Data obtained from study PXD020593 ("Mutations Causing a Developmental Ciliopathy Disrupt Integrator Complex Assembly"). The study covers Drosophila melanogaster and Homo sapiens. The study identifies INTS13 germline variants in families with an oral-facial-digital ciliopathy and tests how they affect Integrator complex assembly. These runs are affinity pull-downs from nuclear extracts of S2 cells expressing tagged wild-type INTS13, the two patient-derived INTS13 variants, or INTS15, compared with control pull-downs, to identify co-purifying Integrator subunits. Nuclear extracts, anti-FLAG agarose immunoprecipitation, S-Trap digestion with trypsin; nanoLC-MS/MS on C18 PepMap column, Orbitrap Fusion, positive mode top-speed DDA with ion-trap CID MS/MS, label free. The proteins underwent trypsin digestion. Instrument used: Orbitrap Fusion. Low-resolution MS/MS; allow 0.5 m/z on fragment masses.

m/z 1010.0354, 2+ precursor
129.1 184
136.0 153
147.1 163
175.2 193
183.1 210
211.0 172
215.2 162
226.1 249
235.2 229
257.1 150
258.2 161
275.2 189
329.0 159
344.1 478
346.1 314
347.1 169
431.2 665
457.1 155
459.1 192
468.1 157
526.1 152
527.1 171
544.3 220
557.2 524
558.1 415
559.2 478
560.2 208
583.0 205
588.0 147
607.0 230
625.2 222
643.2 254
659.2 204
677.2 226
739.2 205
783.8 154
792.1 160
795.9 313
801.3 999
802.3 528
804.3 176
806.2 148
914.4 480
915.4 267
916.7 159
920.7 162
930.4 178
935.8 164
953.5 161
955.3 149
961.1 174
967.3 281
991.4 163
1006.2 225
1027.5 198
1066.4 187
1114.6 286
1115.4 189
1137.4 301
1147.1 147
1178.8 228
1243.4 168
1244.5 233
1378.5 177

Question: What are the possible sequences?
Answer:
* VDEVYAVESLIPSSLLER 0.99

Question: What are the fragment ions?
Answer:
136.0: imm Y
344.1: b3
588.0: b5-18
659.2: b6-18
677.2: b6
801.3: y7
802.3: y7 iso1
914.4: y8
915.4: y8 iso1
1027.5: y9
1114.6: y10
1115.4: y10 iso1
1243.4: y11

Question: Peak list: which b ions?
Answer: b3 and b6.